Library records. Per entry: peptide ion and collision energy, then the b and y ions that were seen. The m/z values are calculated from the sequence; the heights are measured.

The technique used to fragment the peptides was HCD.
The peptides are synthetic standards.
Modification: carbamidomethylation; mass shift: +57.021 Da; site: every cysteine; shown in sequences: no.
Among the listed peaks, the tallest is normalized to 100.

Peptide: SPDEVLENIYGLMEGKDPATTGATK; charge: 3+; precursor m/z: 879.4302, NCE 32
147.113 8 [y(1)]
185.092 25 [b(2)]
248.160 18 [y(2)]
300.119 48 [b(3)]
319.198 5 [y(3)]
376.219 12 [y(4)]
429.162 67 [b(4)]
477.267 14 [y(5)]
495.267 3 [y(10)²⁺]
523.777 7 [y(11)²⁺]
528.230 40 [b(5)]
578.314 16 [y(6)]
588.299 6 [y(12)²⁺]
641.314 11 [b(6)]
649.352 4 [y(7)]
653.819 7 [y(13)²⁺]
710.361 6 [y(14)²⁺]
738.872 17 [y(15)²⁺]
746.404 100 [y(8)]
770.357 8 [b(7)]
820.403 39 [y(16)²⁺]
861.431 26 [y(9)]
876.945 8 [y(17)²⁺]
884.400 8 [b(8)]
933.967 16 [y(18)²⁺]
994.469 4 [b(18)²⁺]
997.484 11 [b(9)]
998.488 38 [y(19)²⁺]
1046.548 36 [y(11)]
1055.030 48 [y(20)²⁺]
1104.564 21 [y(21)²⁺]
1160.547 7 [b(10)]
1169.086 8 [y(22)²⁺]
1175.590 20 [y(12)]
1217.568 5 [b(11)]
1226.599 9 [y(23)²⁺]
1306.631 23 [y(13)]
1330.652 4 [b(12)]
1419.715 6 [y(14)]
1476.736 21 [y(15)]
1639.800 12 [y(16)]

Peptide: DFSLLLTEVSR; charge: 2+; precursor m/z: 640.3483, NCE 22
175.119 7 [y(1)]
262.151 14 [y(2)]
263.103 26 [b(2)]
350.135 24 [b(3)]
361.219 12 [y(3)]
463.219 24 [b(4)]
465.785 3 [y(8)²⁺]
490.262 23 [y(4)]
509.301 4 [y(9)²⁺]
576.303 44 [b(5)]
591.310 67 [y(5)]
689.387 25 [b(6)]
704.394 100 [y(6)]
790.435 6 [b(7)]
817.478 66 [y(7)]
930.562 16 [y(8)]
1017.594 30 [y(9)]

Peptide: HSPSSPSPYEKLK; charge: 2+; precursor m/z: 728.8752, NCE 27
147.113 2 [y(1)]
225.098 93 [b(2)]
260.197 3 [y(2)]
496.215 4 [b(5)]
616.830 12 [y(11)²⁺]
655.822 14 [b(12)²⁺]
660.346 23 [y(12)²⁺]
777.451 6 [y(6)]
961.535 11 [y(8)]
1069.458 8 [b(10)]
1197.553 5 [b(11)]
1232.652 100 [y(11)]
1319.684 5 [y(12)]

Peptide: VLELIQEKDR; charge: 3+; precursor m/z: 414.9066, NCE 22
175.119 2 [y(1)]
209.624 1 [y(3)²⁺]
213.160 15 [b(2)]
274.145 1 [y(4)²⁺]
290.146 1 [y(2)]
338.175 2 [y(5)²⁺]
342.202 1 [b(3)]
394.717 8 [y(6)²⁺]
418.241 2 [y(3)]
451.259 15 [y(7)²⁺]
455.286 1 [b(4)]
515.780 100 [y(8)²⁺]
534.800 1 [b(9)²⁺]
547.283 3 [y(4)]
568.370 1 [b(5)]
572.322 47 [y(9)²⁺]
675.342 5 [y(5)]
788.426 2 [y(6)]
901.510 1 [y(7)]
1030.553 1 [y(8)]